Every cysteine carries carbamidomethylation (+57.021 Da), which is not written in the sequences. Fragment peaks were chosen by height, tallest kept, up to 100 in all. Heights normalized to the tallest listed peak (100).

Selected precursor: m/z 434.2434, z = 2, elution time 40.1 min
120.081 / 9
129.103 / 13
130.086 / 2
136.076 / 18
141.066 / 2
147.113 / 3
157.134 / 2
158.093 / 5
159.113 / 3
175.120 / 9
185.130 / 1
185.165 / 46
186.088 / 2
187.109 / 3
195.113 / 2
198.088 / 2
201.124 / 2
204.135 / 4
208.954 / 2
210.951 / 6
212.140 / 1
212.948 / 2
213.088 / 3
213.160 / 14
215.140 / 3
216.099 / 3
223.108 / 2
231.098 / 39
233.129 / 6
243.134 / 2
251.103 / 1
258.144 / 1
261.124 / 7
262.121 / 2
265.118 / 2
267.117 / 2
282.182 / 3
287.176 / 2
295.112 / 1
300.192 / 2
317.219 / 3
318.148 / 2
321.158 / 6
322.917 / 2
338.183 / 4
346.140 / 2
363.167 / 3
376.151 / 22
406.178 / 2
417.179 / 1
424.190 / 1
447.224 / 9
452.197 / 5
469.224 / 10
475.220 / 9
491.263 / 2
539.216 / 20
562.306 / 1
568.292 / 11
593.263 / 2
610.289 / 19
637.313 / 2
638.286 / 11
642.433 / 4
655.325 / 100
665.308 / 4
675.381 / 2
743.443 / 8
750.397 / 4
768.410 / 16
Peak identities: 175.120 is y1; 338.183 is y2; 469.224 is y3; 568.292 is y4; 655.325 is y5; 768.410 is y6; 213.160 is b2; 300.192 is b3; 158.093 is y1-NH3; 321.158 is y2-NH3; 452.197 is y3-NH3; 637.313 is y5-H2O; 750.397 is y6-H2O; 282.182 is b3-H2O; 185.165 is a2; 159.113 is internal-SV-CO; 187.109 is internal-SV; 201.124 is internal-LS; 267.117 is internal-MY-CO; 295.112 is internal-MY; 318.148 is internal-SVM; 136.076 is Imm-Y
Possible peptides:
  VLSVMYR (confidence 99%)
Chemical formula: C39H66N10O10S
Calculated mass: 866.4684 Da
Error: +4.4 ppm
Explained intensity: 51%
Backbone bonds with an ion: 6 of 6
Source protein: Aryl hydrocarbon receptor nuclear translocator 2 (ARNT2, Q9HBZ2)
Species: Homo sapiens
Order not shown by the fragments: none

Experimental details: The analysed material came from Homo sapiens. Spectra were acquired by HCD fragmentation.